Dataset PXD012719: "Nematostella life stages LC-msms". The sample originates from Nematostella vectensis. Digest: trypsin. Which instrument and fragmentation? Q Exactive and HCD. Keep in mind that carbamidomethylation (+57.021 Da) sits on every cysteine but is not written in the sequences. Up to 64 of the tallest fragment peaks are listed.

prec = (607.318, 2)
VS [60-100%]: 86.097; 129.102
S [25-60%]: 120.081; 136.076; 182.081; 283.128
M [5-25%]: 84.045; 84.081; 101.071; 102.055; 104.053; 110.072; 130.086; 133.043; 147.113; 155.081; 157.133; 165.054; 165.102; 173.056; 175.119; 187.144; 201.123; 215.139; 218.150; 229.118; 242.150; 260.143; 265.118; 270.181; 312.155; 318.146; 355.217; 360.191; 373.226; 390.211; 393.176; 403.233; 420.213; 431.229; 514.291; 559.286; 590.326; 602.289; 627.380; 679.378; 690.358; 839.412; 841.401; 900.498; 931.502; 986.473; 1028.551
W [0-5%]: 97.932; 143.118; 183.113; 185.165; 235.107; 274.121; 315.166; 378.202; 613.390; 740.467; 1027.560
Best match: MKLPGYLQTY (0.99)
Mods: none
Intensity explained: 44%
Backbone bonds with an ion: 5 of 9
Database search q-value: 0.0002
Protein's organism: Nematostella vectensis
Measured neutral mass: 1212.621 Da
Annotated peaks:
ion	m/z
Q-NH3 immonium	84.045
K-NH3 immonium	84.081
L/I immonium	86.097
Q immonium	101.071
M immonium	104.053
Y immonium	136.076
y1	182.081
b2	260.143
y2-H2O	265.118
y2	283.128
int PGY	318.146
b3-H2O	355.217
b3	373.226
y3-H2O	393.176
int LPGY	431.229
int PGYLQ	559.286
b6	690.358
y7	841.401
b8	931.502